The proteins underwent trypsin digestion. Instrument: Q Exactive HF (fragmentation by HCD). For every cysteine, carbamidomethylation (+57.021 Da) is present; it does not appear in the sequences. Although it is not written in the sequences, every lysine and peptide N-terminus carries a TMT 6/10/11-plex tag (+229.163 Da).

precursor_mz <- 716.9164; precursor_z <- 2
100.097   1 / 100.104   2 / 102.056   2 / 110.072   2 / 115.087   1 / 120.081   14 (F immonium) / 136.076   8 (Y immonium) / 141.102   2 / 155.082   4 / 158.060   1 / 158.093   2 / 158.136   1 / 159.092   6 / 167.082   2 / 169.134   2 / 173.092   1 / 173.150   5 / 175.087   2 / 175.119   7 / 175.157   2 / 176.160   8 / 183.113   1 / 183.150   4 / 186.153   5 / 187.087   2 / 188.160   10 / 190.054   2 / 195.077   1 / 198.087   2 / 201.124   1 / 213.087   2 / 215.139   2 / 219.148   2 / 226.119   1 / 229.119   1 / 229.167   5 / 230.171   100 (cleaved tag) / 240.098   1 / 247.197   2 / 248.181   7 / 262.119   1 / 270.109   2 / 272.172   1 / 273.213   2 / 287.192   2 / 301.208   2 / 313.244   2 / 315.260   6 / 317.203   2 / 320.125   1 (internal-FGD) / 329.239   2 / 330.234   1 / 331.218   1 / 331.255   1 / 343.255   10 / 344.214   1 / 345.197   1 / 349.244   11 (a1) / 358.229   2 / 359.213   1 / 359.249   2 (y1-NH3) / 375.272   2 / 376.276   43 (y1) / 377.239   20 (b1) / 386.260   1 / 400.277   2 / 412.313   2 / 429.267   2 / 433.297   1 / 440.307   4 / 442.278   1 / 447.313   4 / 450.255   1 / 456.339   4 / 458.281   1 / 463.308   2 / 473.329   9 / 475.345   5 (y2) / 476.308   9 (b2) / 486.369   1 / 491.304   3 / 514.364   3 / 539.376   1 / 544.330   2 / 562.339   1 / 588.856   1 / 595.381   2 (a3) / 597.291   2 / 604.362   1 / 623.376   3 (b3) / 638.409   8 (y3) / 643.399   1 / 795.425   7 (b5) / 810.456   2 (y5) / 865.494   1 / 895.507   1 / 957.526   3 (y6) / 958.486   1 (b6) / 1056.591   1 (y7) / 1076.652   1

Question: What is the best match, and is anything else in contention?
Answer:
- FVFGDYVK, probability 99%

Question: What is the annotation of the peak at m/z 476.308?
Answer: The peak at m/z 476.308 is b2: the first 2 residues (FV), charge 1+.

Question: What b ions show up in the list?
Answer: b1, b2, b3, b5 and b6.